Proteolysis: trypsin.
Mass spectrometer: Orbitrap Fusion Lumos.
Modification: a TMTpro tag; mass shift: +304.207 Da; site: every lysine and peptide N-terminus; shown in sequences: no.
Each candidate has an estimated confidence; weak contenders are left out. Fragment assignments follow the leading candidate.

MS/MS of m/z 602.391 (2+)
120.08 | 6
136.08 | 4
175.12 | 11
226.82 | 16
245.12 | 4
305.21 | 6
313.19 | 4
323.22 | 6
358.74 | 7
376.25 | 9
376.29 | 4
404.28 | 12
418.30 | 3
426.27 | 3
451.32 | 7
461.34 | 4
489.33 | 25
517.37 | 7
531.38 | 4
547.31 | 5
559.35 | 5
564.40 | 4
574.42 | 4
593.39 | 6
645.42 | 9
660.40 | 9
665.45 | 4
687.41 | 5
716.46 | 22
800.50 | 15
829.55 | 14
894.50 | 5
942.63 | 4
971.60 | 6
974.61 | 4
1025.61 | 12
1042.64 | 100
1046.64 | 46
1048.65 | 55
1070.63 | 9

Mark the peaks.
175.12 (y1), 559.35 (y5), 687.41 (y6), 800.50 (y7), 404.28 (b1), 517.37 (b2), 645.42 (b3), 716.46 (b4), 829.55 (b5), 942.63 (b6), 245.12 (y2-NH3), 376.29 (a1), 593.39 (p-H2O^2), 313.19 (int(LQA)), 426.27 (int(LQAL)), 305.21 (cleaved tag)

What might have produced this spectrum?
VLQALLSR [0.99]
Probable second peptide in the scan: GQGIYAFVTLK (3+), giving 451.32 (y1), 547.31 (b3), 564.40 (y2), 660.40 (b4), 665.45 (y3), 894.50 (b6)